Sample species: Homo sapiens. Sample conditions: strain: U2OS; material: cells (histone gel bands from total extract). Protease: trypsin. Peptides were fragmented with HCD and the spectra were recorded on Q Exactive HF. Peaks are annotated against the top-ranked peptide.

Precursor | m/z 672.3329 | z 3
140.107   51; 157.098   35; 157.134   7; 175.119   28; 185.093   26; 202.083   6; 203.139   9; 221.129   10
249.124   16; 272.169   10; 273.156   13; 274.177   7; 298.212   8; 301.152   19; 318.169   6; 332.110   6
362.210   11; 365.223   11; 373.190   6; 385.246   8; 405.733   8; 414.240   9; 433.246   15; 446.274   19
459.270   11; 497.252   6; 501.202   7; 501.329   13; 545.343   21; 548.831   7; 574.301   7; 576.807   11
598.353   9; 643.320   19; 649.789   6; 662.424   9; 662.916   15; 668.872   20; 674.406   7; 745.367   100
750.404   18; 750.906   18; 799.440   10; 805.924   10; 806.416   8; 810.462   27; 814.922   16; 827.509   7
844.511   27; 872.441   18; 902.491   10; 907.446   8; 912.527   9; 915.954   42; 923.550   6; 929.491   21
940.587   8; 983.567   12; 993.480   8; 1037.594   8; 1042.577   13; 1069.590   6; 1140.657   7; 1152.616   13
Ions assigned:
157.098  a(2)
175.119  y(1)
185.093  b(2)
332.110  internal SDE
405.733  y(6)²⁺
446.274  y(3)
545.343  y(4)
576.807  y(9)²⁺
643.320  y(15)³⁺
668.872  y(10)²⁺
750.404  y(11)²⁺
750.906  y(11)²⁺ iso1
805.924  y(12)-H2O²⁺
806.416  y(12)-NH3²⁺
810.462  y(6)
814.922  y(12)²⁺
872.441  y(13)²⁺
907.446  y(14)-NH3²⁺
915.954  y(14)²⁺
923.550  y(7)
1037.594  y(8)
1152.616  y(9)
Peptide candidates:
- SPSDEYK(+56.03)DNLHQVSK(+56.03)R | highly likely, 90%
Molecular formula: C86H135N25O31
Mass error: +0.6 ppm
Matched intensity: 41%
Protein's organism: Homo sapiens
Neutral mass: 2013.977 Da